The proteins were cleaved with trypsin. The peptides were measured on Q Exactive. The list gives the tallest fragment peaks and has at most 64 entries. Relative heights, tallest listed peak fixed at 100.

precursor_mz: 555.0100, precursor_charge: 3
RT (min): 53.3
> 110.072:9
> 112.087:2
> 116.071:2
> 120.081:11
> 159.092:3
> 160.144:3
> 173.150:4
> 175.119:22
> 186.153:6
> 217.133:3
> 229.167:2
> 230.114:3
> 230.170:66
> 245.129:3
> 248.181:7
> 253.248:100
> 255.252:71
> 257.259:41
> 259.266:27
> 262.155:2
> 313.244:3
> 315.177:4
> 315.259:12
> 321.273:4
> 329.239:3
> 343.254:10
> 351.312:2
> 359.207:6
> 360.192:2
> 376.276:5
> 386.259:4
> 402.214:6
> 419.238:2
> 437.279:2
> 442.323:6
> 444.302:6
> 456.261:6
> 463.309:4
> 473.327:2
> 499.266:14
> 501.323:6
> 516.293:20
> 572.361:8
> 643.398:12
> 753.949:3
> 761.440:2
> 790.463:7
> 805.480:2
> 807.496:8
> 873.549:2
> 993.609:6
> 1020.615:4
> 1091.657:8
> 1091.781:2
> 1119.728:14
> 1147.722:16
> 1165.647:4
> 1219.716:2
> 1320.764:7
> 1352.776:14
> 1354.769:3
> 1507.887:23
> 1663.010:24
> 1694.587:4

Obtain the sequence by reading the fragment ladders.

Precursor m/z 555.0100, charge 3+, neutral mass 1662.008 Da.

y ions read from the C-terminal end; the starting point is water plus a proton (19.018):
y1 175.119: +156.101 = R
y3 419.238: +244.119 = maybe F + P, or L/I + M; order not shown
y4 516.293: +97.055 = P
y5 873.549: +357.256 = K(+229.16)
y6 1020.615: +147.066 = F
y7 1091.657: +71.042 = A
y8 1219.716: +128.059 = Q
y9 1320.764: +101.048 = T
Taking the last y ion from MH+ leaves 342.25 = L/I with the terminal +229.16

Here is the b series, read from the N-terminus and starting from a proton (1.007):
b1 343.254: +342.247 = L/I with the terminal +229.16
b2 444.302: +101.048 = T
b3 572.361: +128.059 = Q
b4 643.398: +71.037 = A
b5 790.463: +147.065 = F
b6 1147.722: +357.259 = K(+229.16)

Result: [+229.1629]-LTQAFK[+229.1629]P[244.119 Da]R, incomplete where a mass is shown. L stands for leucine or isoleucine, which have the same mass.

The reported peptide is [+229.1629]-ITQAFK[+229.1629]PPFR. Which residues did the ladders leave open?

244.119 Da is PF, whose residues add up to 244.121.
Total: 1662.002 Da calculated, 1662.008 Da from the precursor.

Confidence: 99%
Interpreted peaks: 175.119 [y1], 419.238 [y3], 516.293 [y4], 873.549 [y5], 437.279 [y5++], 1020.615 [y6], 1091.657 [y7], 1219.716 [y8], 1320.764 [y9], 343.254 [b1], 444.302 [b2], 572.361 [b3], 643.398 [b4], 790.463 [b5], 1147.722 [b6], 402.214 [y3-NH3], 499.266 [y4-NH3], 315.259 [a1], 1119.728 [a6], 1663.010 [parent], 112.087 [Imm-R-NH3], 120.081 [Imm-F], 230.170 [tag ion]